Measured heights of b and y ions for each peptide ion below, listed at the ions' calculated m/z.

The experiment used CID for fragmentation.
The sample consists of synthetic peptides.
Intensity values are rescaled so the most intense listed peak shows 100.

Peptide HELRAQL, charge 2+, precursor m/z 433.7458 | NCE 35
132.102 1 y1
260.160 2 y2
267.109 43 b2
268.651 4 b4^2+
304.169 3 b5^2+
368.198 51 b6^2+
380.193 5 b3
487.299 15 y4
536.294 4 b4
600.383 100 y5
607.331 7 b5
729.425 66 y6
735.390 5 b6

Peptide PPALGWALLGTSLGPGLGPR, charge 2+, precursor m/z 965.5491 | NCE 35
329.193 3 y3
379.234 11 b4
436.255 4 b5
442.277 2 y4
499.299 2 y5
596.352 20 y6
622.335 11 b6
653.373 36 y7
654.885 3 y14^2+
693.372 19 b7
766.457 14 y8
806.456 25 b8
853.489 26 y9
917.023 6 y19^2+
919.540 32 b9
954.537 19 y10
976.561 4 b10
1011.558 100 y11
1077.609 4 b11
1124.642 58 y12
1164.641 3 b12
1237.726 40 y13
1277.725 5 b13
1308.763 40 y14
1334.747 3 b14
1494.843 12 y15
1551.864 17 y16
1601.905 3 b17
1664.948 6 y17
1735.985 3 y18

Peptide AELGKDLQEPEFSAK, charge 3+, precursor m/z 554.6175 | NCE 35
201.087 12 b2
226.629 1 y4^2+
305.182 1 y3
314.171 3 b3
339.676 16 y6^2+
428.232 6 b8^2+
452.250 2 y4
468.227 2 y8^2+
492.753 12 b9^2+
499.287 2 b5
524.769 2 y9^2+
581.293 2 y5
674.841 30 y12^2+
678.346 22 y6
679.335 9 b12^2+
722.851 7 b13^2+
727.398 2 b7
731.383 100 y13^2+
758.370 2 b14^2+
795.904 2 y14^2+
807.388 7 y7
855.457 2 b8
984.500 5 b9

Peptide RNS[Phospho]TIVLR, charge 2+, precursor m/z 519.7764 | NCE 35
175.119 39 y1
270.102 2 b4^2+
271.151 49 b2
288.203 46 y2
387.271 68 y3
432.721 3 b7^2+
438.150 11 b3
441.726 24 y7^2+
500.355 24 y4
539.197 2 b4
601.403 100 y5
652.281 27 b5
751.350 41 b6
768.402 31 y6
864.434 36 b7
882.444 6 y7

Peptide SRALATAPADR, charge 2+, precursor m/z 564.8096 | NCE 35
175.119 22 y1
244.140 10 b2
290.146 1 y2
315.178 3 b3
428.262 4 b4
458.236 18 y4
499.299 5 b5
521.294 4 y10^2+
529.273 14 y5
600.346 7 b6
630.321 25 y6
671.383 38 b7
701.358 29 y7
814.442 18 y8
839.473 8 b9
885.479 42 y9
954.500 100 b10

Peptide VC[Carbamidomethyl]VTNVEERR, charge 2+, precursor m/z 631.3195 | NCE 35
260.106 49 b2
331.220 82 y2
344.690 4 y5^2+
359.175 13 b3
452.236 16 y7^2+
460.263 80 y3
501.770 60 y8^2+
544.264 16 b9^2+
574.265 40 b5
581.785 100 y9^2+
589.305 27 y4
673.334 27 b6
688.374 11 y5
802.417 31 y6
903.464 20 y7
931.419 27 b8
1002.533 13 y8
1087.520 62 b9

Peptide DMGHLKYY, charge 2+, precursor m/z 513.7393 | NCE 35
182.081 43 y1
247.075 14 b2
277.623 1 b5^2+
293.665 2 y4^2+
304.096 4 b3
341.671 4 b6^2+
345.145 51 y2
362.195 23 y5^2+
390.706 56 y6^2+
423.202 98 b7^2+
441.155 26 b4
456.226 100 y7^2+
473.239 21 y3
554.239 28 b5
586.324 29 y4
682.334 42 b6
723.382 10 y5
780.404 41 y6
845.397 50 b7

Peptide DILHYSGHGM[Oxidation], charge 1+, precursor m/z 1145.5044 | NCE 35
360.134 2 y3
417.155 3 y4
479.261 14 b4
504.187 18 y5
642.325 38 b5
667.250 29 y6
729.357 27 b6
786.378 34 b7
804.309 38 y7
917.393 22 y8
923.437 100 b8
980.458 69 b9
1030.477 33 y9

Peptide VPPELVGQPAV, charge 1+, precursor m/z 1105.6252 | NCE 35
536.308 9 b5
635.376 14 b6
683.409 2 y7
692.398 3 b7
820.456 100 b8
909.504 8 y9
917.509 3 b9
988.546 14 b10
1006.557 6 y10

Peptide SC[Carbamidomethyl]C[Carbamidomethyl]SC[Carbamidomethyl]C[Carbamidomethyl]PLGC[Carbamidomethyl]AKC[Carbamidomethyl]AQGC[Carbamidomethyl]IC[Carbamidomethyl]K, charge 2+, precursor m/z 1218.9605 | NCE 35
420.228 7 y3
495.133 5 b4
580.258 10 y4
637.280 32 y5
655.163 5 b5
763.341 2 y13^2+
765.338 13 y6
801.276 2 b13^2+
811.867 7 y14^2+
815.194 11 b6
836.375 26 y7
891.882 13 y15^2+
900.824 1 b15^2+
912.247 3 b7
929.335 6 b16^2+
971.898 9 y16^2+
996.406 53 y8
1009.350 2 b17^2+
1015.414 22 y17^2+
1025.331 17 b8
1082.352 11 b9
1095.429 41 y18^2+
1124.501 31 y9
1145.908 4 b19^2+
1175.444 12 y19^2+
1195.538 32 y10
1242.383 10 b10
1313.420 12 b11
1355.569 19 y11
1412.590 83 y12
1441.515 9 b12
1525.674 6 y13
1601.546 9 b13
1622.727 100 y14
1672.583 27 b14
1782.758 18 y15
1800.641 33 b15
1857.663 7 b16
1942.788 4 y16

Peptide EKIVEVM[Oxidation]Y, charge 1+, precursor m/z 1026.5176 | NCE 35
329.117 10 y2
371.229 6 b3
428.185 14 y3
470.297 18 b4
557.228 5 y4
599.340 36 b5
656.296 20 y5
698.408 100 b6
769.380 11 y6
845.444 62 b7
897.475 7 y7

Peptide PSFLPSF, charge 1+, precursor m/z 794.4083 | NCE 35
253.118 5 y2
332.160 51 b3
350.171 81 y3
445.245 100 b4
463.255 14 y4
542.297 7 b5
610.324 3 y5
629.329 17 b6

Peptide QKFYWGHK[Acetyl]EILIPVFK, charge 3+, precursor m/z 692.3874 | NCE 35
294.181 7 y2
404.229 1 b3
490.302 39 y4
559.283 3 b8^2+
564.855 17 y9^2+
567.293 1 b4
603.386 21 y5
623.804 4 b9^2+
633.384 13 y10^2+
661.895 61 y11^2+
680.346 41 b10^2+
716.471 36 y6
736.888 7 b11^2+
754.935 37 y12^2+
793.430 6 b12^2+
829.555 27 y7
836.466 38 y13^2+
891.490 3 b14^2+
910.001 100 y14^2+
947.452 4 b7
958.597 25 y8
965.025 3 b15^2+
974.048 1 y15^2+
1128.703 8 y9

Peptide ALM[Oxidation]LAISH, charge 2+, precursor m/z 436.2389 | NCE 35
156.077 6 y1
185.128 24 b2
243.109 17 y2
332.164 39 b3
344.178 100 y6^2+
356.193 41 y3
400.720 20 y7^2+
427.230 66 y4
445.248 11 b4
516.285 34 b5
540.314 84 y5
629.369 12 b6
687.349 98 y6
716.401 3 b7